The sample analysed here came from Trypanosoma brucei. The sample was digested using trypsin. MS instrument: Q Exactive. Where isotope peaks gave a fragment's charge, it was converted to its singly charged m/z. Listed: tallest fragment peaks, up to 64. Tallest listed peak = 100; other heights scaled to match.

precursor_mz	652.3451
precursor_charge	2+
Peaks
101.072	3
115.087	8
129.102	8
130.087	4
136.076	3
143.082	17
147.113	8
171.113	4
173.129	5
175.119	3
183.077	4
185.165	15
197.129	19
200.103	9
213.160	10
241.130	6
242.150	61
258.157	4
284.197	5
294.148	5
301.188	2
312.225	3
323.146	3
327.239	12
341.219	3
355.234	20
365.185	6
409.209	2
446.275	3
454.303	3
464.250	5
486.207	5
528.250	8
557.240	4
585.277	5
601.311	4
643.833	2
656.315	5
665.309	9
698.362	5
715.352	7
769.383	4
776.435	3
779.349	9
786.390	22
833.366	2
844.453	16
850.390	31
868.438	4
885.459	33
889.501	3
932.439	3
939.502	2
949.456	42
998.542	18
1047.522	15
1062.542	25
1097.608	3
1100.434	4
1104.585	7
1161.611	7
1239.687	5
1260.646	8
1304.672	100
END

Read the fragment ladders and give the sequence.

The neutral mass of the precursor (m/z 652.3451, 2+) is 1302.676 Da.

From a start of water plus a proton (19.018), the y ions read from the C-terminal end:
y1 147.113: +128.095 = K
y2 294.148: +147.035 = M(+15.99)
y3 365.185: +71.037 = A
y4 528.250: +163.065 = Y
y5 665.309: +137.059 = H
y6 779.349: +114.040 = N
y7 850.390: +71.041 = A
y8 949.456: +99.066 = V
y9 1062.542: +113.086 = L/I
y10 1161.611: +99.069 = V
Delta mass, final y ion to intact peptide (MH+): 142.07 = perhaps A + A

b series read N-terminus first; origin at a proton (1.007):
b2 143.082: +142.075 = perhaps A + A
b3 242.150: +99.068 = V
b4 355.234: +113.084 = L/I
b5 454.303: +99.069 = V
b ion 776.435: +322.132 = unidentified residues
b ion 939.502: +163.067 = Y
Gap between the last b ion and the whole peptide (MH+, less water): 346.17 = unidentified residues

These singly charged ions give only part of the sequence: [142.075 Da]VLVANHYAM[Oxidation]K. Leu and Ile weigh the same, so both are written L.

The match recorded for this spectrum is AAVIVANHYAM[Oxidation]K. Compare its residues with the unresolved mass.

142.075: AA, 142.074 by calculation
Whole peptide: calculated 1302.675 Da, measured 1302.676.

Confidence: 0.99
Interpreted peaks: 115.087 -> a2 | 129.102 -> y1-H2O | 130.087 -> y1-NH3 | 136.076 -> imm Y | 143.082 -> b2 | 147.113 -> y1 | 171.113 -> AV internal | 185.165 -> VI-CO internal | 213.160 -> VI internal | 242.150 -> b3 | 284.197 -> AVI internal | 294.148 -> y2 | 301.188 -> y3-CH4SO | 323.146 -> ANH internal | 327.239 -> a4 | 355.234 -> b4 | 365.185 -> y3 | 454.303 -> b5 | 464.250 -> y4-CH4SO | 486.207 -> ANHY internal | 528.250 -> y4 | 601.311 -> y5-CH4SO | 643.833 -> precursor-NH3++ | 665.309 -> y5 | 715.352 -> y6-CH4SO | 776.435 -> b8 | 779.349 -> y6 | 786.390 -> y7-CH4SO | 833.366 -> y7-NH3 | 850.390 -> y7 | 885.459 -> y8-CH4SO | 932.439 -> y8-NH3 | 939.502 -> b9 | 949.456 -> y8 | 998.542 -> y9-CH4SO | 1062.542 -> y9 | 1097.608 -> y10-CH4SO | 1161.611 -> y10